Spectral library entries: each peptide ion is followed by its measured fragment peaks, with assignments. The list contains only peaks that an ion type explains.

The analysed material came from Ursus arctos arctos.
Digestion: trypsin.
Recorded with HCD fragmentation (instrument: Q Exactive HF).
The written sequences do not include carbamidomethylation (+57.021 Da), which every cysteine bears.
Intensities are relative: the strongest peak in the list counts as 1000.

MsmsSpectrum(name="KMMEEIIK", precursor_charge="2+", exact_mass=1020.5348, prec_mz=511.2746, peak_list=[
    (84.045,21,"immonium E-18"),
    (84.081,1000,"immonium K-17"),
    (86.097,350,"immonium L/I"),
    (101.108,49,"a1"),
    (102.055,42,"immonium E"),
    (104.053,44,"immonium M"),
    (129.102,672,"y1-18"),
    (130.086,175,"y1-17"),
    (147.113,264,"y1"),
    (242.186,23,"y2-18"),
    (243.112,26,"b2-17"),
    (260.148,20,"b2"),
    (260.197,124,"y2"),
    (372.176,49,"int(EEI)"),
    (373.280,51,"y3"),
    (390.132,152,"int(MEE)"),
    (392.131,38,"int(MME)"),
    (502.328,42,"y4"),
    (502.762,74,"precursor-17^2"),
    (520.224,18,"b4"),
    (521.173,125,"int(MMEE)"),
    (631.364,44,"y5"),
    (632.244,58,"b5-17"),
    (649.269,79,"b5"),
    (744.334,18,"b6-18"),
    (745.327,33,"b6-17"),
    (762.403,219,"y6"),
    (875.441,27,"b7"),
    (893.447,202,"y7")
])
Estimated confidence: very strong, 99%

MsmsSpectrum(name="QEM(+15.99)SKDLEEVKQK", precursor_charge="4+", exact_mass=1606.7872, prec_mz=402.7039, peak_list=[
    (129.102,1000,"y1-18"),
    (130.087,103,"y1-17"),
    (147.113,119,"y1"),
    (198.124,63,"int(SK-18)"),
    (201.123,302,"int(DL-28)"),
    (216.134,60,"int(SK)"),
    (228.170,63,"int(VK)"),
    (229.118,82,"int(DL)"),
    (240.098,59,"b2-18"),
    (241.082,257,"b2-17"),
    (243.134,50,"int(LE)"),
    (251.671,316,"y4^2"),
    (257.161,198,"y2-18"),
    (258.144,210,"y2-17"),
    (275.171,169,"y2"),
    (307.186,150,"y5-18^2"),
    (316.193,50,"y5^2"),
    (359.149,53,"b6-18^2"),
    (371.709,139,"y6-18^2"),
    (385.256,64,"y3-18"),
    (386.242,65,"y3-17"),
    (388.118,129,"b3-17"),
    (398.201,134,"precursor-18^4"),
    (398.452,120,"precursor-17^4"),
    (415.689,56,"b7-18^2"),
    (437.258,95,"y7^2"),
    (494.770,216,"y8^2"),
    (502.335,178,"y4"),
    (613.367,80,"y5-18"),
    (631.377,214,"y5"),
    (718.271,200,"b6-17"),
    (742.412,57,"y6-18"),
    (760.423,174,"y6"),
    (831.352,56,"b7-17"),
    (988.525,55,"y8")
])
Estimated confidence: very strong, 99%

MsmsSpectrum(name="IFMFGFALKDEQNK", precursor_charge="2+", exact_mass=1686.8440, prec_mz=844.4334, peak_list=[
    (120.081,1000,"immonium F"),
    (129.102,973,"y1-18"),
    (130.087,330,"y1-17"),
    (147.113,490,"y1"),
    (233.165,713,"a2"),
    (261.159,988,"b2"),
    (633.280,233,"y5"),
    (761.383,304,"y6"),
    (874.461,238,"y7"),
    (945.501,261,"y8"),
    (1149.587,507,"y10"),
    (1296.656,328,"y11"),
    (1427.696,239,"b12")
])
Estimated confidence: very strong, 99%

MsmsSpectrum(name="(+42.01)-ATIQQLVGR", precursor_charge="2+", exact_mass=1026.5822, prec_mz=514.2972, peak_list=[
    (72.081,142,"immonium V"),
    (74.061,210,"immonium T"),
    (84.045,71,"immonium Q-17"),
    (86.097,1000,"immonium L/I"),
    (101.071,88,"immonium Q"),
    (112.087,26,"immonium R-17"),
    (114.055,27,"b1"),
    (158.093,43,"y1-17"),
    (175.119,157,"y1"),
    (187.144,278,"int(TI-28)"),
    (197.092,115,"b2-18"),
    (197.129,23,"int(TI-18)"),
    (215.102,243,"b2"),
    (215.140,49,"int(TI)"),
    (232.140,385,"y2"),
    (242.149,77,"int(IQ)"),
    (300.191,74,"a3"),
    (310.176,185,"b3-18"),
    (314.184,25,"y3-17"),
    (325.188,22,"int(TIQ-18)"),
    (328.187,103,"b3"),
    (331.208,204,"y3"),
    (343.198,24,"int(TIQ)"),
    (370.210,49,"int(IQQ)"),
    (438.235,23,"b4-18"),
    (444.292,210,"y4"),
    (555.326,69,"y5-17"),
    (572.351,389,"y5"),
    (584.308,30,"b5"),
    (683.385,273,"y6-17"),
    (700.409,859,"y6"),
    (813.497,116,"y7")
])
Estimated confidence: very strong, 99%

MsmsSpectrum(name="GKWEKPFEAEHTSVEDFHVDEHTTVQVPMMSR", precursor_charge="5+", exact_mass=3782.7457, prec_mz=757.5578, peak_list=[
    (285.135,23,"int(FH)"),
    (311.146,189,"y5^2"),
    (316.129,29,"int(WE)"),
    (372.204,48,"b3"),
    (393.192,70,"y3"),
    (501.246,64,"b4"),
    (524.233,100,"y4"),
    (604.260,39,"y5-17"),
    (621.286,1000,"y5"),
    (629.344,63,"b5"),
    (670.325,30,"b11^2"),
    (720.355,169,"y6"),
    (790.367,22,"b20^3"),
    (831.388,33,"y7-17"),
    (833.384,25,"b21^3"),
    (848.414,193,"y7"),
    (935.936,130,"b16^2"),
    (947.478,82,"y8"),
    (979.460,23,"b25^3"),
    (1009.472,48,"b17^2"),
    (1048.524,51,"y9"),
    (1149.574,24,"y10"),
    (1202.582,45,"b10")
])
Estimated confidence: very strong, 99%